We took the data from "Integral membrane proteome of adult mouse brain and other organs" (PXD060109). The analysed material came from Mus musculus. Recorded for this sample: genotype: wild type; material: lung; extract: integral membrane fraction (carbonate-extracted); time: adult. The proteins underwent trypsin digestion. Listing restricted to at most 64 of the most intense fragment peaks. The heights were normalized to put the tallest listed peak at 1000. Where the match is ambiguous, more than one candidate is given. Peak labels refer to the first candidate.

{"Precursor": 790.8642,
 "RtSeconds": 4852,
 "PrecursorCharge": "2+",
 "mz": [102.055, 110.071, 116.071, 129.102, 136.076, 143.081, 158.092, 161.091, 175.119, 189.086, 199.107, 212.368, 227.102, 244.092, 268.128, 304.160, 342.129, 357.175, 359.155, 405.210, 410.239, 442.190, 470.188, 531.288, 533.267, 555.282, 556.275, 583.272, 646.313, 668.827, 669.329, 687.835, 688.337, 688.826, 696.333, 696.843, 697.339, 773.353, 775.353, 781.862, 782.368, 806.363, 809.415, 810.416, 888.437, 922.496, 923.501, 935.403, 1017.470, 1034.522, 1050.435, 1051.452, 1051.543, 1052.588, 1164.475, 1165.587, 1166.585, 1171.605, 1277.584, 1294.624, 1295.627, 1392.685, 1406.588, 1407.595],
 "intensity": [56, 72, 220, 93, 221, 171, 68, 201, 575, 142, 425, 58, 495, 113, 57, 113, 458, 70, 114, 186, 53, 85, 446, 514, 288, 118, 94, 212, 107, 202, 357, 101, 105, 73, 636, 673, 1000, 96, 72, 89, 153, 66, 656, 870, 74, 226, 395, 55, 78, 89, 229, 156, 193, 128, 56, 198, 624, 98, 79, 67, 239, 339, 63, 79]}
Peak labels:
immonium E: 102.06
immonium Y: 136.08
y_1-NH3: 158.09
y_1: 175.12
y_2: 304.16
y_5: 531.29
y_6: 646.31
y_11^2: 668.83
y_7: 775.35
parent-H2O^2: 781.86
parent-H2O^2 M+1: 782.37
b_6: 806.36
y_8: 888.44
b_7: 935.40
y_9: 1017.47
b_8: 1050.44
b_10: 1164.48
b_12: 1406.59
b_12 M+1: 1407.60
Top candidate: (+27.99)-SEYRELEDGGLER (60%); S(+27.99)EYRELEDGGLER (15%)
The doubt is over which residue is modified.
Neutral mass: 1579.714 Da